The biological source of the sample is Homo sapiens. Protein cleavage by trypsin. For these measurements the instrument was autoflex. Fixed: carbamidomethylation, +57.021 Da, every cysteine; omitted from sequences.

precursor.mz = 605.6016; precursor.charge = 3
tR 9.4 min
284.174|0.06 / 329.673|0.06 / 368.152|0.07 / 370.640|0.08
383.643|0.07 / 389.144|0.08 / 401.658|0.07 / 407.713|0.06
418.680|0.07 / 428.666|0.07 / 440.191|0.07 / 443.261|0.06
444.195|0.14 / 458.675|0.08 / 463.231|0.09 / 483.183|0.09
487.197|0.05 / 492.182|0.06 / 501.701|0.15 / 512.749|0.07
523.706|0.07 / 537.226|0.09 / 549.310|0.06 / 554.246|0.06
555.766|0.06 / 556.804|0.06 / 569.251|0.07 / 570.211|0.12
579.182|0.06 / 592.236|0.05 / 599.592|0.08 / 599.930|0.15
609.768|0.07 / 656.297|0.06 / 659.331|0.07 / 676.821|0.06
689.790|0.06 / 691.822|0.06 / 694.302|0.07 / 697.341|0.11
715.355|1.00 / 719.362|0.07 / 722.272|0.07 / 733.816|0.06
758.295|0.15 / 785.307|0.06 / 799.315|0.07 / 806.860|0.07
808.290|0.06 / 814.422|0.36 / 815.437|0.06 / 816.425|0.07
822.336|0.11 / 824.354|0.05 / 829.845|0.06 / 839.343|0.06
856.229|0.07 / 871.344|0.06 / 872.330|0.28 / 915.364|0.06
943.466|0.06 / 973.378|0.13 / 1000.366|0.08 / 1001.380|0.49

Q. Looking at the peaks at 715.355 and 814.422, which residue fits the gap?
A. Delta = 99.067; match: valine (V) (residue mass 99.068).

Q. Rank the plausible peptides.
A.
#1 SDTEHSTNEVGTLCHK (prob. 0.99)

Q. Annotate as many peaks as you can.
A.
284.174: y2
329.673: y5++
370.640: b7-H2O++
407.713: y7++
440.191: internal HSTN
444.195: y3
463.231: y8-H2O++
483.183: internal DTEH
492.182: b9-H2O++
570.211: b5
599.592: precursor-H2O+++
599.930: precursor-NH3+++
691.822: y12++
697.341: y6-H2O
715.355: y6
758.295: b7
806.860: y14++
814.422: y7
872.330: b8
943.466: y8
973.378: a9
1001.380: b9

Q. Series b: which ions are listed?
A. b5, b7, b8 and b9.